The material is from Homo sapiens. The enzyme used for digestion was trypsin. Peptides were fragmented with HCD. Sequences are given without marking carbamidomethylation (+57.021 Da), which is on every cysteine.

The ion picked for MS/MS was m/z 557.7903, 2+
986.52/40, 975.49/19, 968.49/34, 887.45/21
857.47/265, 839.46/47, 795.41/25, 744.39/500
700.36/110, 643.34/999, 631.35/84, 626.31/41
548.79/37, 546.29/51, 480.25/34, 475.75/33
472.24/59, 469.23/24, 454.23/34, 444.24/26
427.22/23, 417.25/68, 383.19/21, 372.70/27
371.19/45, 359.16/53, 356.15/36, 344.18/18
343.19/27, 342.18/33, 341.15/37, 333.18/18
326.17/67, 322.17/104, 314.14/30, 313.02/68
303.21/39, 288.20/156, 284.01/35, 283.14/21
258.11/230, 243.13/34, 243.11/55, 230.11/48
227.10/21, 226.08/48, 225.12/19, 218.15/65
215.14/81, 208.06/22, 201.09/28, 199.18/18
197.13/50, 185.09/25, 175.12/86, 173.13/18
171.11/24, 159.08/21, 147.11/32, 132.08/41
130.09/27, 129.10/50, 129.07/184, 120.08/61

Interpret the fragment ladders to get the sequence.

The precursor appears at m/z 557.7903 with charge 2+; its neutral mass is 1113.566 Da.

For the y series, read from the C-terminus and start from water plus a proton (19.018):
y1 175.12: +156.10 = R
y2 288.20: +113.08 = L/I
y3 417.25: +129.05 = E
y4 546.29: +129.04 = E
y5 643.34: +97.05 = P
y6 744.39: +101.05 = T
y7 857.47: +113.08 = L/I
y8 986.52: +129.05 = maybe E
Last y -> MH+ (whole peptide): 128.05 = a mass that would fit Q, or A + G

Here is the b series, read from the N-terminus and starting from a proton (1.007):
b(n) 129.07: +128.06 = a mass that would fit Q, or A + G
b(n) 258.11: +129.04 = maybe E
b(n) 371.19: +113.08 = L/I
b(n) 472.24: +101.05 = T

What the steps support is {128.06}{129.04}LTPEELR; they leave the rest open. L = Leu or Ile.

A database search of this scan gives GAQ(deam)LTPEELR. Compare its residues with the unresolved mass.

- GA: calculated 128.059, observed 128.06
- Q(deam): calculated 129.043, observed 129.04
The peptide's calculated mass is 1113.567 Da.

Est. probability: 99%
Annotation: 175.12 [y1] | 288.20 [y2] | 417.25 [y3] | 546.29 [y4] | 643.34 [y5] | 322.17 [y5^2] | 744.39 [y6] | 372.70 [y6^2] | 857.47 [y7] | 986.52 [y8] | 129.07 [b2] | 258.11 [b3] | 371.19 [b4] | 472.24 [b5] | 626.31 [y5-NH3] | 839.46 [y7-H2O] | 454.23 [b5-H2O] | 230.11 [a3] | 444.24 [a5] | 548.79 [precursor-H2O^2] | 197.13 [internal LT-H2O] | 201.09 [internal AQ(deam)] | 215.14 [internal LT] | 227.10 [internal PE] | 243.13 [internal Q(deam)L] | 326.17 [internal Q(deam)LT-H2O] | 344.18 [internal Q(deam)LT] | 356.15 [internal PEE] | 469.23 [internal PEEL]